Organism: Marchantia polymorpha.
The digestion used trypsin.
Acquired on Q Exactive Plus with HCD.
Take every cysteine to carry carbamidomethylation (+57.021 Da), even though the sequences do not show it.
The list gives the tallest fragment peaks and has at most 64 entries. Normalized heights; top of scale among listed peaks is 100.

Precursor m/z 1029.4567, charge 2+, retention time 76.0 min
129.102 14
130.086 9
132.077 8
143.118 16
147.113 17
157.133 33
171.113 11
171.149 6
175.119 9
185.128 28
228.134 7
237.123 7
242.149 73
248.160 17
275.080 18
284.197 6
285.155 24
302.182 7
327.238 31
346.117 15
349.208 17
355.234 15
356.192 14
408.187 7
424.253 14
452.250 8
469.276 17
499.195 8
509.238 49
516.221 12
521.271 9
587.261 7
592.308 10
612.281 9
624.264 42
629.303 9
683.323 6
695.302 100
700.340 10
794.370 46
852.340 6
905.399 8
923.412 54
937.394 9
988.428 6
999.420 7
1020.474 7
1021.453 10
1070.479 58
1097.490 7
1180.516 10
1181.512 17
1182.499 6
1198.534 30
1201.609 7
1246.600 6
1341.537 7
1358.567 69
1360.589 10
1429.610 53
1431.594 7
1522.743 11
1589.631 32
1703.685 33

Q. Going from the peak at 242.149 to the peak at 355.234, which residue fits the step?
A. Here the gap is 113.085, a match for leucine or isoleucine (L/I) with its residue mass of 113.084.

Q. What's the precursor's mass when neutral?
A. First m/z − 1.00728, then × 2: 2056.899 Da.

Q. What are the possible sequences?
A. AIGLNCACQFEVADCTTK (0.99)

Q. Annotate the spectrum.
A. 147.113 y1 +K, 248.160 y2 +T, 349.208 y3 +T, 509.238 y4 +C, 624.264 y5 +D, 695.302 y6 +A, 794.370 y7 +V, 923.412 y8 +E, 1070.479 y9 +F, 1198.534 y10 +Q, 1358.567 y11 +C, 1429.610 y12 +A, 1589.631 y13 +C, 1703.685 y14 +N, 852.340 y14 2+, 937.394 y16 2+ +GL, 185.128 b2 +AI, 242.149 b3 +G, 355.234 b4 +L, 469.276 b5 +N, 629.303 b6 +C, 700.340 b7 +A, 988.428 b9 +CQ, 129.102 y1-H2O, 130.086 y1-NH3, 905.399 y8-H2O, 1181.512 y10-NH3, 1341.537 y11-NH3, 452.250 b5-NH3, 612.281 b6-NH3, 683.323 b7-NH3, 157.133 a2, 327.238 a4, 143.118 internal IG-CO, 171.113 internal IG, 228.134 internal LN, 275.080 internal NC, 284.197 internal IGL, 285.155 internal GLN, 346.117 internal NCA

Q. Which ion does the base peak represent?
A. The ion y6 gives the peak at m/z 695.302; it corresponds to the last 6 residues (ADCTTK), charge 1+.

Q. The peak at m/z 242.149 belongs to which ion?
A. mz=242.149; ion=b3; description=the first 3 residues (AIG), charge 1+

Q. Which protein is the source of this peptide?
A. phosphoethanolamine N-methyltransferase (AXG93_4620s1080, A0A176VWV5), residues 340 to 357; number of other genes with the same peptide: 1.

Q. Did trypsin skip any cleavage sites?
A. No missed cleavages.